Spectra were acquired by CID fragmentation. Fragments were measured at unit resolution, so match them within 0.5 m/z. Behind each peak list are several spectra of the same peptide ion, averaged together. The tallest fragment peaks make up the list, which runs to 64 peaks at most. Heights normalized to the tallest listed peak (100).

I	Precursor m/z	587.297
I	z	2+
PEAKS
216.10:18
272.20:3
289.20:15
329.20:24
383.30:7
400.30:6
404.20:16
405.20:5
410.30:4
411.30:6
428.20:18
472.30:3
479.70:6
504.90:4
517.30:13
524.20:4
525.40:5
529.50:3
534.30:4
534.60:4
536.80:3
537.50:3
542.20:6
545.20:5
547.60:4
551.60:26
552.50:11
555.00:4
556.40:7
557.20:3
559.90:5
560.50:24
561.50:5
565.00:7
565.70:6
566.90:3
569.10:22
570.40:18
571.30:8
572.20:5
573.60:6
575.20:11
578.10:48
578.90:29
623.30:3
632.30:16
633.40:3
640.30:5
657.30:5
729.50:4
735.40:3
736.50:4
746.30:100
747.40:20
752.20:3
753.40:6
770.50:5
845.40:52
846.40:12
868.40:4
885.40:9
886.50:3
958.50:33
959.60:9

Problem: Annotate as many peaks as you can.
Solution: 216.10 -> b2; 272.20 -> y2-NH3; 289.20 -> y2; 329.20 -> b3; 400.30 -> a4; 404.20 -> y3; 405.20 -> y3 iso1; 410.30 -> b4-H2O; 411.30 -> b4-NH3; 428.20 -> b4; 517.30 -> y4; 524.20 -> b5-H2O; 536.80 -> y9^2; 542.20 -> b5; 578.10 -> parent-H2O^2; 632.30 -> y5; 633.40 -> y5 iso1; 640.30 -> b6-NH3; 657.30 -> b6; 746.30 -> y6; 747.40 -> y6 iso1; 753.40 -> b7-NH3; 770.50 -> b7; 845.40 -> y7; 846.40 -> y7 iso1; 868.40 -> b8-NH3; 885.40 -> b8; 886.50 -> b8 iso1; 958.50 -> y8; 959.60 -> y8 iso1

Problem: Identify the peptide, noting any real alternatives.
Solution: TNLVNDLDNR
Estimated confidence: confident, 99%